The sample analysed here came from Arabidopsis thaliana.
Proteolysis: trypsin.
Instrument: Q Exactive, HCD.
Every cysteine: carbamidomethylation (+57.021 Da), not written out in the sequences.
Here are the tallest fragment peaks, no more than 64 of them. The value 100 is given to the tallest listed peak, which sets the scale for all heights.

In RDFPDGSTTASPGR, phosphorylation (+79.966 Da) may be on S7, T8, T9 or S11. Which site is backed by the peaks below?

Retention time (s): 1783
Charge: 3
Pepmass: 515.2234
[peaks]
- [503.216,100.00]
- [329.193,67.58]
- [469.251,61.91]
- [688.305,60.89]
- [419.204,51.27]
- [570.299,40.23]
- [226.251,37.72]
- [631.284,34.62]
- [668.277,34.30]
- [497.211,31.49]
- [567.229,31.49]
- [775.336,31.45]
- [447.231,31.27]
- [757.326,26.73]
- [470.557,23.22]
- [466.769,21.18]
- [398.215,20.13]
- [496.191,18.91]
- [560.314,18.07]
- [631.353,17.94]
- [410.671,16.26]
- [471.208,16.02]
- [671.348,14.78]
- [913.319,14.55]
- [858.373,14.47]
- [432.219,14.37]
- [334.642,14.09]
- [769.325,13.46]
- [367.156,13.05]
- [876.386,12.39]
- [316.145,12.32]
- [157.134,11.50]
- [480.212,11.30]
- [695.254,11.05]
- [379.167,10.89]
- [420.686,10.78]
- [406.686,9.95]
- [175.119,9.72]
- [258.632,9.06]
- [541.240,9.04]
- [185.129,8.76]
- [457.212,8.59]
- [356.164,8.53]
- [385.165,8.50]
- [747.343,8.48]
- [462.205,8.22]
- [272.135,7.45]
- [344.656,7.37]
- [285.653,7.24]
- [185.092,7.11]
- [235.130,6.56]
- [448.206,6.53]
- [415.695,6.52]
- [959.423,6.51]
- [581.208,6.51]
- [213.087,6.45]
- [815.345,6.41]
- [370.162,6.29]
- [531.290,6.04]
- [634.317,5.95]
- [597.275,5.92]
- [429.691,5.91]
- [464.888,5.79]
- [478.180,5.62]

The peptide is RDFPDGSTTAS(+79.97)PGR, with the modification on S11. With the modification on S11 there is a fit to y4 at 496.191 and y5 at 567.229; with it on T9 there is not. Looking at y4 at 496.191, y5 at 567.229 and y6 at 668.277, the match is with S11, not with T8. The signal assigned to y5 at 567.229, y6 at 668.277 and b7 at 775.336 is compatible with S11 and not with S7.

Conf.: 99%
Peak identities: 175.12 y1; 185.09 PD-CO internal; 213.09 PD internal; 235.13 y5-H3PO4++; 258.63 b4++; 272.14 b2; 285.65 y6-H3PO4++; 316.15 b5++; 329.19 y3; 334.64 y6++; 344.66 b6++; 379.17 b7-H2O++; 385.17 y7++; 398.22 y4-H3PO4; 419.20 b3; 429.69 b8-H2O++; 469.25 y5-H3PO4; 478.18 y4-H2O; 480.21 b9-H2O++; 496.19 y4; 567.23 y5; 570.30 y6-H3PO4; 631.28 b5; 668.28 y6; 671.35 y7-H3PO4; 688.31 b6; 747.34 a7; 757.33 b7-H2O; 769.33 y7; 775.34 b7; 858.37 b8-H2O; 876.39 b8; 959.42 b9-H2O